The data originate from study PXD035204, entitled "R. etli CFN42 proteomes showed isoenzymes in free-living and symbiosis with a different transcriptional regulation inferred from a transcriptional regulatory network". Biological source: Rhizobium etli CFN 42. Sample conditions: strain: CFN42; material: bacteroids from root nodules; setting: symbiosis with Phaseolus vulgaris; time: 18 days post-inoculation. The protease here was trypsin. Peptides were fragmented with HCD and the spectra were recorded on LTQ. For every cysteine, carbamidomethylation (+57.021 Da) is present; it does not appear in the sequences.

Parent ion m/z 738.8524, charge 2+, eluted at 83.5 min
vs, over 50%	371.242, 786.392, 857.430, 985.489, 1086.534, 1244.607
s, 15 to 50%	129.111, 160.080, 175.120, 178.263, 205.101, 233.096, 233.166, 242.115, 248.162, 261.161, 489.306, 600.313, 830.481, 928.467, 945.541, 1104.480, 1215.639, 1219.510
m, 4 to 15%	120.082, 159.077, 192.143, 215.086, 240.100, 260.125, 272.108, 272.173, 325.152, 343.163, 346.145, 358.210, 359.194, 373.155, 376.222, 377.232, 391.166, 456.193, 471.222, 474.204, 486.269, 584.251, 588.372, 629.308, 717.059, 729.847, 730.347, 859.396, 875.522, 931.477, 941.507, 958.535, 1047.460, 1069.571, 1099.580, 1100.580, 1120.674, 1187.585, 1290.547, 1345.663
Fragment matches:
175.120	y1
371.242	y3
486.269	y4
600.313	y5
786.392	y6
857.430	y7
928.467	y8
985.489	y9
1086.534	y10
1187.585	y11
1244.607	y12
1345.663	y13
233.096	b2
391.166	b4
215.086	b2-H2O
272.108	b3-H2O
373.155	b4-H2O
474.204	b5-H2O
205.101	a2
729.847	precursor-H2O(2+)
159.077	int. TG
242.115	int. TGT-H2O
260.125	int. TGT
730.347	precursor-H2O(2+)+i
Proposed peptides: {"MTGTTGAAWNDPVR": 0.99}
Chemical formula: C62H97N19O21S
Theoretical neutral mass: 1475.6827 Da
Matched intensity: 60%
Protein match: Probable outer membrane lipoprotein (RHE_CH00187, Q2KDS5)
Organism: Rhizobium etli
Observed mass: 1475.690 Da
Specificity: one end was not made by the enzyme
Stretches of unproven order: P12-V13